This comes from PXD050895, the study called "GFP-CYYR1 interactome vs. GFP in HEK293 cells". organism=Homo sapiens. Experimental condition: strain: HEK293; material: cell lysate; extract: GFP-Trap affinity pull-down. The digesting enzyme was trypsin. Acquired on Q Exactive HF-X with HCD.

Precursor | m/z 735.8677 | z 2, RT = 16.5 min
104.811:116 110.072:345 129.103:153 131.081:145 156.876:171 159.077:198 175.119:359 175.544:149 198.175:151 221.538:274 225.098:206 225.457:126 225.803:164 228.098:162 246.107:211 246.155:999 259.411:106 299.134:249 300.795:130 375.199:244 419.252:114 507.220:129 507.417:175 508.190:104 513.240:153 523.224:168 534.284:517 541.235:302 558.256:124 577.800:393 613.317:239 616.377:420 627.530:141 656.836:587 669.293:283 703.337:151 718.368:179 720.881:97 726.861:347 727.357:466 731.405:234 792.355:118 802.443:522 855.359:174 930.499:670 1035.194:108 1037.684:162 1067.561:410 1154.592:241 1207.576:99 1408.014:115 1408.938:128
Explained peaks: 175.119 = y1, 246.155 = y2, 375.199 = y3, 616.377 = y5, 731.405 = y6, 802.443 = y7, 930.499 = y8, 1067.561 = y9, 534.284 = y9++, 1154.592 = y10, 577.800 = y10++, 613.317 = y11++, 656.836 = y12++, 159.077 = b2, 246.107 = b3, 541.235 = b6, 669.293 = b7, 855.359 = b9, 228.098 = b3-H2O, 299.134 = b4-H2O, 523.224 = b6-H2O, 1207.576 = b12-H2O, 131.081 = a2, 513.240 = a6, 726.861 = p-H2O++, 727.357 = p-NH3++, 225.098 = int(SH), 110.072 = immonium H
First choice: SASASHQADIKEAR
Estimated probability: 0.99
Modified residues: none | Formula: C59H99N21O23 | Share of listed intensity explained: 73% | Measured neutral mass: 1469.721 Da | Order not shown by the fragments: S1-A2, I10-K11